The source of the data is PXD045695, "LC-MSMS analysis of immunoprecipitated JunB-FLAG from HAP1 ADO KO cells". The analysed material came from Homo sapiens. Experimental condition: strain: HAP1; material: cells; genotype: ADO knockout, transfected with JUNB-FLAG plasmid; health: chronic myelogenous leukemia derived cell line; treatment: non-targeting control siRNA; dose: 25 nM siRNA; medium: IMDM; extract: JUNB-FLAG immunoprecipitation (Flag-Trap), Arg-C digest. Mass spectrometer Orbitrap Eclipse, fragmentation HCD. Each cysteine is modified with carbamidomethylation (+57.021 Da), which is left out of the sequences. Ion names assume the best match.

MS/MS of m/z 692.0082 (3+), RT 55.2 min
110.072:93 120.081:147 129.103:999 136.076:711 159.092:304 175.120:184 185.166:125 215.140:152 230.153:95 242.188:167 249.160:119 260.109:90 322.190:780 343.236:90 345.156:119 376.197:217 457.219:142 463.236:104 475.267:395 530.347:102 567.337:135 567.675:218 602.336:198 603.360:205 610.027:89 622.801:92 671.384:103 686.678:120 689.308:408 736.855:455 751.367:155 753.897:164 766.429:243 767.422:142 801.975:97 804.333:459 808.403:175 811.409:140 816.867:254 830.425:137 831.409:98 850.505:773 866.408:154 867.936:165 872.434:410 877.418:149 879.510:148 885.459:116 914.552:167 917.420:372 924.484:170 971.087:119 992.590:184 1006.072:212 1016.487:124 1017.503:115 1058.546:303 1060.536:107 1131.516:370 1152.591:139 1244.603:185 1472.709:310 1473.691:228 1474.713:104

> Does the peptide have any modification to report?
No modifications to list.

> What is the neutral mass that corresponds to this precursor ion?
2073.003 Da, calculated as (m/z − 1.00728) × 3.

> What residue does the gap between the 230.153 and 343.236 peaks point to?
They sit 113.083 apart, and that matches leucine or isoleucine (L/I) (residue mass 113.084).

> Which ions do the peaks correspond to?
[(110.072, "Imm-H"), (120.081, "Imm-F"), (175.120, "y1"), (230.153, "b2"), (322.190, "y2"), (343.236, "b3"), (345.156, "y5^2"), (602.336, "b5"), (622.801, "y10^2"), (689.308, "y5"), (736.855, "y12^2"), (804.333, "y6"), (816.867, "y13^2"), (830.425, "b7"), (866.408, "y14^2"), (917.420, "y7"), (1016.487, "y8"), (1058.546, "b9"), (1131.516, "y9"), (1244.603, "y10"), (1472.709, "y12")]

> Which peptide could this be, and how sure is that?
KTIVCPMIDVIDHDDFR (confidence 99%)